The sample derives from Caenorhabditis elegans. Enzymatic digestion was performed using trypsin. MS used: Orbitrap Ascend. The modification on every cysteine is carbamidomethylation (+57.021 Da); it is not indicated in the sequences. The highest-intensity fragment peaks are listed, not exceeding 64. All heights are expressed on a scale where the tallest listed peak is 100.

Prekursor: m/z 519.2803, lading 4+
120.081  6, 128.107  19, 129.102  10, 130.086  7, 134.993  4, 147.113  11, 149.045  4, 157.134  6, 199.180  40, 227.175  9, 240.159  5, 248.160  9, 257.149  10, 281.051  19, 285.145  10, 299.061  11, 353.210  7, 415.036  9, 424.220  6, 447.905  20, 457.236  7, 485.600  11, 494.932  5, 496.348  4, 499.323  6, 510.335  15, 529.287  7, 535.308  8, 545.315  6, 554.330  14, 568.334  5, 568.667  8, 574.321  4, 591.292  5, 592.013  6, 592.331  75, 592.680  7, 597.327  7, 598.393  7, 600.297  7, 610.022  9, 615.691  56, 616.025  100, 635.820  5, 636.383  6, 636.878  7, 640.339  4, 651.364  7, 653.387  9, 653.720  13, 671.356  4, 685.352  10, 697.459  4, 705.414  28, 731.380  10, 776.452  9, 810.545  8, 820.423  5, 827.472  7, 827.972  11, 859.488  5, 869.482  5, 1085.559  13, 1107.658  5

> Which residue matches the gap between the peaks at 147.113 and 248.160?
Observed 101.047, residue mass 101.048, matched to threonine (T).

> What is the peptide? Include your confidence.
{"(ac)-IESEGLRKEDVAIGSSITK": "strong, 85%"}

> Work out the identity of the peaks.
128.107 a1, 129.102 y1-18, 130.086 y1-17, 147.113 y1, 248.160 y2, 257.149 a2, 285.145 b2, 353.210 y7^2, 457.236 b12^3, 494.932 b13^3, 535.308 y5, 574.321 y6-18, 591.292 b10-18^2, 592.331 y6, 597.327 y17^3, 600.297 b10^2, 640.339 y18^3, 685.352 b12^2, 705.414 y7, 776.452 y8